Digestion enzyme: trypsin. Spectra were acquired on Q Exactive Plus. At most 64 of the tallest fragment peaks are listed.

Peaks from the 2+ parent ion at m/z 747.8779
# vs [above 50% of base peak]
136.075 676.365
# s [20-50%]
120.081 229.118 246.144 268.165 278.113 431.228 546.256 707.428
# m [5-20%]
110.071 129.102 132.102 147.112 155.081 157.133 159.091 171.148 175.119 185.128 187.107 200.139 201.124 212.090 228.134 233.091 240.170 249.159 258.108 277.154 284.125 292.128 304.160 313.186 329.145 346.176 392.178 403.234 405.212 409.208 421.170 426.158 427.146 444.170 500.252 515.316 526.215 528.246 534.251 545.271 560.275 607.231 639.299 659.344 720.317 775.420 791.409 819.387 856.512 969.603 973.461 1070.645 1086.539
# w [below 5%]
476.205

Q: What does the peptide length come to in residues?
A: Residue count: 13.

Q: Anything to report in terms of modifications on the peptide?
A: No, there is none to report.

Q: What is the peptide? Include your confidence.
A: LYQEADVPGLYNL
Confidence in the match: 99%

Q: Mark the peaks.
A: immonium Y 136.075, y6 676.365, int(PGL) 268.165, y2 246.144, y2-NH3 229.118, int(PGLY) 431.228, a2 249.159, b7 819.387, b6 720.317, int(PGLYN) 545.271, int(QEAD) 444.170, y6-NH3 659.344, b2 277.154, b3 405.212, y2-H2O 228.134, b9 973.461, y3 409.208, int(QEA) 329.145, int(YQE) 421.170, y3-NH3 392.178, b4 534.251, b10 1086.539, y1 132.102

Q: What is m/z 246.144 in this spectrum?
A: Ion: y2. m/z: 246.144. Corresponds to the last 2 residues (NL), charge 1+.

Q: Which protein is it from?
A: Clustered mitochondria protein (FMT, F4J5S1), residues 551 to 563; number of other genes with the same peptide: 5.

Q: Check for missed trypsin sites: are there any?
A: There are none.